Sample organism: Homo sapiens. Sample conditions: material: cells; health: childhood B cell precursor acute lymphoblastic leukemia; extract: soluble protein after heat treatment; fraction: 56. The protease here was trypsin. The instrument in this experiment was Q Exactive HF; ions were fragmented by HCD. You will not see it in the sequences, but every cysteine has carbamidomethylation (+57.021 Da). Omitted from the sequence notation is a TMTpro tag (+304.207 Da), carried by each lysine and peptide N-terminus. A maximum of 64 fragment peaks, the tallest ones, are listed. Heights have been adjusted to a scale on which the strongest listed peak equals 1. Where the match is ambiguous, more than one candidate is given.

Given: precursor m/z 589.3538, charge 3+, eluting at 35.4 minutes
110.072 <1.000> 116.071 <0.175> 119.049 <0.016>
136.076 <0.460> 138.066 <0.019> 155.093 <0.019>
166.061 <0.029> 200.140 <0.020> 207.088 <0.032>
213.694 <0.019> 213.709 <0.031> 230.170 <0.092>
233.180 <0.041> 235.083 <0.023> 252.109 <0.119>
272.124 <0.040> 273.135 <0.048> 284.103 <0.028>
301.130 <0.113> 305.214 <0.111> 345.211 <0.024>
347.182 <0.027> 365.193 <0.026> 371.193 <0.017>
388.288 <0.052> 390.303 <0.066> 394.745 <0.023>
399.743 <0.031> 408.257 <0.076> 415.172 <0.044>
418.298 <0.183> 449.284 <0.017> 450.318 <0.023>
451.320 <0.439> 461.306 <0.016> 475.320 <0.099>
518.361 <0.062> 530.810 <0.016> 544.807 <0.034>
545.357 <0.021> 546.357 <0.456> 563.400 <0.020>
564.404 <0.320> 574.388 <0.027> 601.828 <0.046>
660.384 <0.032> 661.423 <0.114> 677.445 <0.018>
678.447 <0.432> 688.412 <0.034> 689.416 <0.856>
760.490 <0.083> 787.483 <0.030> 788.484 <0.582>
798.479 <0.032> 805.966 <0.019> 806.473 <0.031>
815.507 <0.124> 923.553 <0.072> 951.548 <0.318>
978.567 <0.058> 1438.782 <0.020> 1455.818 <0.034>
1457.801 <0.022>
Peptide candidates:
#1 IGAE(me)VYHNLK (confidence 90%)
Calculated monoisotopic mass: 1765.0383 Da
Mass error: +0.7 ppm
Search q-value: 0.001
Species: Homo sapiens
Neutral mass: 1765.040 Da
Order not shown by the fragments: none
Ions assigned:
- Imm-H, 110.072
- b4, 689.416
- b5, 788.484
- Imm-Y, 136.076
- b3, 546.357
- y1, 451.320
- y3, 678.447
- y2, 564.404
- b6, 951.548
- b1, 418.298
- y4, 815.507
- int(HN), 252.109
- y3-NH3, 661.423
- int(YH), 301.130
- intact tag, 305.214
- b2, 475.320
- a5, 760.490
- y4++, 408.257
- a6, 923.553
- a1, 390.303
- a3, 518.361
- y5, 978.567
- int(YH-CO), 273.135
- b8++, 601.828
- int(YHN), 415.172
- int(GAE(me)), 272.124
- b7++, 544.807
- y4-NH3, 798.479
- y4-NH3++, 399.743
- int(HNL), 365.193
- int(GAE(me)V), 371.193
- y6-NH3++, 530.810